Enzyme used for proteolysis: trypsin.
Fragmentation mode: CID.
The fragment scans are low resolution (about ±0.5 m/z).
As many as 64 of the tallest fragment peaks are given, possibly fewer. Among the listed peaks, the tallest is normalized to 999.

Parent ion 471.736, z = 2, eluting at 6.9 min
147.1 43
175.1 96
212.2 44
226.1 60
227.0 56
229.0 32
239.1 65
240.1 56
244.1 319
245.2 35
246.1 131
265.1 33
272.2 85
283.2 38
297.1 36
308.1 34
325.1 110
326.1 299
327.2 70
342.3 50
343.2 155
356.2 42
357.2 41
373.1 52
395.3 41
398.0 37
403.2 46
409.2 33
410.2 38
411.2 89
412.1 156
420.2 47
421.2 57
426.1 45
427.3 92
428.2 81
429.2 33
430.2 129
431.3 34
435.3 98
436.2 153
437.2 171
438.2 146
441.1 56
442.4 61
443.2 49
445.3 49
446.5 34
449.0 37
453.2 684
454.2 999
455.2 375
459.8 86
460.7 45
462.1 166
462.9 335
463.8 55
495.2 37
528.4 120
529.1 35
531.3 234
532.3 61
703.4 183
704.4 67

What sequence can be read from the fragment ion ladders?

The precursor ion (m/z 471.736, charge 2+) has a neutral mass of 941.457 Da.

The y series is read from the C-terminus and starts from water plus a proton (19.018):
y1 175.1: +156.1 = R
y2 272.2: +97.1 = P
y3 343.2: +71.0 = A
y4 430.2: +87.0 = S
y5 531.3: +101.1 = T
y7 703.4: +172.1 = possibly A + T, or D + G (order not shown)
Interval from the last y ion to the full peptide (MH+): 239.1 = unidentified residues

b ladder, starting at 1.007 for a proton, read from the N-terminus:
b 297.1: +296.1 = unidentified residues
b 412.1: +115.0 = D

Given the precursor mass, the b ion at 297.1 and the y ion at 703.4 break bonds that are 57.0 apart: G

Partial sequence: <239.1>GDTSAPR.

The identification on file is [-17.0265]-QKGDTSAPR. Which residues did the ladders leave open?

The gap of 239.1 is [-17.0265]-QK, calculated 239.127.
The whole peptide comes to 941.457 Da, against 941.457 measured.

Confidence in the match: very high, 99%
Peaks accounted for: y1 +R 175.1, y2 +P 272.2, y3 +A 343.2, y4 +S 430.2, y5 +T 531.3, y7 +GD 703.4, b3 +[-17.0265]-QKG 297.1, b4 +D 412.1, y3-NH3 326.1, b5-H2O 495.2, a2 212.2, precursor-H2O++ 462.9, y4 isotope 431.3, y5 isotope 532.3, y7 isotope 704.4